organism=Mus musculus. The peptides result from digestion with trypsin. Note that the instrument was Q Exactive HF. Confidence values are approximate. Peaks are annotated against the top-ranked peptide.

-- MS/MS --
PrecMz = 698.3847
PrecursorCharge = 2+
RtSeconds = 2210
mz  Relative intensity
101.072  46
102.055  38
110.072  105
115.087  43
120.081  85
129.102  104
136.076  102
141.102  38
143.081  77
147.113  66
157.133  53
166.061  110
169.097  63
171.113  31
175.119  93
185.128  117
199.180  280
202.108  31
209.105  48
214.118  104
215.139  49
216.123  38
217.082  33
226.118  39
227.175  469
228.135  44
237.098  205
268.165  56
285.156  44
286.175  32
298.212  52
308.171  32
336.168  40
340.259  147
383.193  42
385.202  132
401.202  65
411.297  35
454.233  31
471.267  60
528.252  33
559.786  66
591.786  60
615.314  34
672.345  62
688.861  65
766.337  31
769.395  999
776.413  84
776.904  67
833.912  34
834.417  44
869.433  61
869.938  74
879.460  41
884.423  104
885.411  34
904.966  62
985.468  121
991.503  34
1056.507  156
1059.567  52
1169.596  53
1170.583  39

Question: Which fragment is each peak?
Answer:
175.119,y1
471.267,y4
672.345,y7
769.395,y8
385.202,y8++
884.423,y9
985.468,y10
1056.507,y11
1169.596,y12
227.175,b2
340.259,b3
411.297,b4
199.180,a2
141.102,internal PA-CO
157.133,internal LA-CO
169.097,internal PA
185.128,internal LA
217.082,internal TD
268.165,internal LAT-H2O
286.175,internal LAT
298.212,internal LLA
401.202,internal LATD
101.072,imm(Q)

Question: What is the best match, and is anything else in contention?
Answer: LLLATDPGGSPAQR
Posterior probability: 99%

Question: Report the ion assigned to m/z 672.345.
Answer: The ion y7 gives the peak at m/z 672.345; it corresponds to the last 7 residues (GGSPAQR), charge 1+.